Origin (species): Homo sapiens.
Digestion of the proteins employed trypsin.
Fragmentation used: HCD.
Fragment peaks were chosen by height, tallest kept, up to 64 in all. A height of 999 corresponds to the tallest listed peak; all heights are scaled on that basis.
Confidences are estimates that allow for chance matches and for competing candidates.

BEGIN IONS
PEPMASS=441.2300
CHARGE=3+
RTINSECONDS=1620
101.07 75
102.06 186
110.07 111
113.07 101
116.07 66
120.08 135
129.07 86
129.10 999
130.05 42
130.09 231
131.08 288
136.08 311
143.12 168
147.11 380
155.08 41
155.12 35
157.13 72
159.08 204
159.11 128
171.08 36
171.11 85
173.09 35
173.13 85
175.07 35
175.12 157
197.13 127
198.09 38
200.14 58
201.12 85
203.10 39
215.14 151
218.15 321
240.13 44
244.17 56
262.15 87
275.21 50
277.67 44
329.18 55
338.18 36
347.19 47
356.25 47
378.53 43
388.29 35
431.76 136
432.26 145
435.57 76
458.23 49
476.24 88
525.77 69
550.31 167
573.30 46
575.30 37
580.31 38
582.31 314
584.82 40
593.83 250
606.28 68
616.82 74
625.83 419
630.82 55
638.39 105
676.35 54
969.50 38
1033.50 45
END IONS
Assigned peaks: y1-H2O (129.10), y11²⁺ (625.83), y1 (147.11), y2 (218.15), y10²⁺ (582.31), a2 (131.08), y11-CH4SO²⁺ (593.83), y1-NH3 (130.09), b2 (159.08), immonium E (102.06), y10-CH4SO²⁺ (550.31), y4 (476.24), y2-NH3 (201.12), y11-H2O²⁺ (616.82), y9²⁺ (525.77), y2-H2O (200.14), a3 (244.17), y3-H2O (329.18), y6 (676.35), y4-H2O (458.23), y3 (347.19), y10-H2O²⁺ (573.30), y9-NH3 (1033.50)
Peptide call: ASLRAM[+15.9949]SLEEAK
Posterior probability: 99%
Theoretical neutral mass: 1320.6708 Da
Bond coverage: 8 of 11
Protein match: U3 small nucleolar RNA-associated protein 14 homolog A (UTP14A, Q9BVJ6)
Species: Homo sapiens
Neutral mass: 1320.668 Da
Order not fixed by the main ion series: R4-M6, S7-L8